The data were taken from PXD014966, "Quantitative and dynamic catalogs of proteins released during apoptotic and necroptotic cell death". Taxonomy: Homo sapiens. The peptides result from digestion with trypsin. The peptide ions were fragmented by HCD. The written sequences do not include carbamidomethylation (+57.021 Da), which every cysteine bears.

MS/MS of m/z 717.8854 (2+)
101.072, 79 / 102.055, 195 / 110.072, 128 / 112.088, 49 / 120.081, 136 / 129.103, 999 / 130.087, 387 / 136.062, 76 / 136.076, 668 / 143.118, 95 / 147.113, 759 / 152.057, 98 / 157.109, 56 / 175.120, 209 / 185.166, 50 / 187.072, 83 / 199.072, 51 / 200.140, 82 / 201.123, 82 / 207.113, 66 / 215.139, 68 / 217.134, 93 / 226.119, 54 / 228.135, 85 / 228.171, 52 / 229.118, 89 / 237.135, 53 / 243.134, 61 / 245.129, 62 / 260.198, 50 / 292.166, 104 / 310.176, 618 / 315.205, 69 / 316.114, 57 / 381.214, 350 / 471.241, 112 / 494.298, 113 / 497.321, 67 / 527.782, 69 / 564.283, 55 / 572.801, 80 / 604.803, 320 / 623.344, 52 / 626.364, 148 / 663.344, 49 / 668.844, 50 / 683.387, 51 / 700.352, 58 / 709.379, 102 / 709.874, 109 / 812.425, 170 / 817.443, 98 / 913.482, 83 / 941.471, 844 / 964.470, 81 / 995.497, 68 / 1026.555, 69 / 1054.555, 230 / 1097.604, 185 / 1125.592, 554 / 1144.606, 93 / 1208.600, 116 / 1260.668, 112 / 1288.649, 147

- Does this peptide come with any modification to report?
  The answer is no.

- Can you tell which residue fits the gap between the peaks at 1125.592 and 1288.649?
  Gap: 163.057 | Match: tyrosine (Y) | Residue mass: 163.063

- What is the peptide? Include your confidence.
  #1 RQVLEGEEIAYK, 0.99

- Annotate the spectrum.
  101.072: immonium Q | 102.055: immonium E | 112.088: immonium R-17 | 129.103: y(1)-18 | 130.087: y(1)-17 | 136.076: immonium Y | 147.113: y(1) | 187.072: int(EG) | 200.140: int(QV-28) | 215.139: int(LE-28) | 228.135: int(QV) | 243.134: int(LE) | 292.166: y(2)-18 | 310.176: y(2) | 316.114: int(EGE) | 381.214: y(3) | 471.241: b(8)(2+) | 494.298: y(4) | 497.321: b(4) | 527.782: b(9)(2+) | 623.344: y(5) | 626.364: b(5) | 683.387: b(6) | 812.425: b(7) | 913.482: a(8) | 941.471: b(8) | 1026.555: a(9) | 1054.555: b(9) | 1097.604: a(10) | 1125.592: b(10) | 1260.668: a(11) | 1288.649: b(11)

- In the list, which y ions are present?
  y1, y2, y3, y4 and y5.

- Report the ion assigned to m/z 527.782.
  The peak at m/z 527.782 is assigned to b(9)(2+), which represents the first 9 residues (RQVLEGEEI), charge 2+.

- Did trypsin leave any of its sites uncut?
  1 (after R1).